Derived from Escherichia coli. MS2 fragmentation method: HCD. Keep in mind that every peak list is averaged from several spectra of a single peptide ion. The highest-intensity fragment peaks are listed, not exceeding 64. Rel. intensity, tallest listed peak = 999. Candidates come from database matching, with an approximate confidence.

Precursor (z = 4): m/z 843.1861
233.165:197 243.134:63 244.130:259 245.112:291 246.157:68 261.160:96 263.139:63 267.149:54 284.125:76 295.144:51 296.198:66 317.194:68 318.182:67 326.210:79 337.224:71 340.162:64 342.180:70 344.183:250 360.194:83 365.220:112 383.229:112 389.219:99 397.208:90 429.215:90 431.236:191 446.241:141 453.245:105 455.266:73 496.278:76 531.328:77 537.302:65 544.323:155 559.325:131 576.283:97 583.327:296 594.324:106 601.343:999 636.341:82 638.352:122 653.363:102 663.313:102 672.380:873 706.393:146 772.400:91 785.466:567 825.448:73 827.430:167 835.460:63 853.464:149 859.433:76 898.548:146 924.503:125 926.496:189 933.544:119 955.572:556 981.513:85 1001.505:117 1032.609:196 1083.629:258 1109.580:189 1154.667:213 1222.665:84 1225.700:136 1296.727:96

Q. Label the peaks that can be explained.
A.
246.16  y2+ +AR
317.19  y3+ +A
431.24  y4+ +N
544.32  y5+ +L
601.34  y6+ +G
672.38  y7+ +A
785.47  y8+ +L
898.55  y9+ +L
955.57  y10+ +G
1083.63  y11+ +Q
1154.67  y12+ +A
1225.70  y13+ +A
261.16  b2+ +FI
389.22  b3+ +Q
446.24  b4+ +G
559.33  b5+ +L
706.39  b6+ +F
853.46  b7+ +F
924.50  b8+ +A
981.51  b9+ +G
1109.58  b10+ +Q
1222.67  b11+ +I
429.22  b4-NH3+
835.46  b7-H2O+
233.17  a2+
531.33  a5+
267.15  internal FF-CO
295.14  internal FF
318.18  internal GLF
342.18  internal AAAQ

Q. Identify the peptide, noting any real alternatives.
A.
1) FIQGLFFAGQINGTTGYEEAAAQGLLAGLNAAR	0.99